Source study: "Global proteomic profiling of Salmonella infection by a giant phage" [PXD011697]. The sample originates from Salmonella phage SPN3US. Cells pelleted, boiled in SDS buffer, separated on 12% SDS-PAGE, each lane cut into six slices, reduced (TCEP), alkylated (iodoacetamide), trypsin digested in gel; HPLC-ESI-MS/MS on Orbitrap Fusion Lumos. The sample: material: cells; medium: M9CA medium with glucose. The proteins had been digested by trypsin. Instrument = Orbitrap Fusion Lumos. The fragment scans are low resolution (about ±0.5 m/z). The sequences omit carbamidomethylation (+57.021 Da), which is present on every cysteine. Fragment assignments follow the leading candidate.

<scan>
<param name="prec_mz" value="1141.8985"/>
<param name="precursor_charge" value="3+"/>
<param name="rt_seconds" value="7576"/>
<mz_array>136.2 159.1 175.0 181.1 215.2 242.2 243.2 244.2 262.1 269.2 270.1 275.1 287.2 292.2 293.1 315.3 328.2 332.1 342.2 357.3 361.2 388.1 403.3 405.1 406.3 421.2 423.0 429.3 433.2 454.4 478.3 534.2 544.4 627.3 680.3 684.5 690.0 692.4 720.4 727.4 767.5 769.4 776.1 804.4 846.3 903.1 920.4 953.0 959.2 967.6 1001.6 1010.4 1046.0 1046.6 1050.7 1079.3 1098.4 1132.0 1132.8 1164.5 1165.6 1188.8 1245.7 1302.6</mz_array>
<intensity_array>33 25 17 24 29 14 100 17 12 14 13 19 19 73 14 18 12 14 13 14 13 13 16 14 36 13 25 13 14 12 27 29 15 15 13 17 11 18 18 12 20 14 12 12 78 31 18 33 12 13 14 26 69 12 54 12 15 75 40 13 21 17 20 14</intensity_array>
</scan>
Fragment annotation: imm. Y = 136.2 | imm. W = 159.1 | y1 = 175.0 | a2 = 215.2 | b2 = 243.2 | b3 = 406.3 | b4 = 534.2 | y6 = 680.3 | a5 = 692.4 | b5 = 720.4 | y7 = 767.5 | b6-NH3 = 804.4 | y16++ = 846.3 | y18++ = 953.0 | y20++ = 1046.0 | y10 = 1050.7 | y22++ = 1132.0 | y11 = 1164.5
Candidate: LEYQWTNNIGDANTIGTRPDNGLLSVGVSYR
Confidence: tentative, 50%
Other contenders: LEYQWTNNIGNANTIGTRPDN[Deamidated]GLLSVGVSYR [speculative, 35%]; other [speculative, 15%]
More than one sequence is compatible with the scan.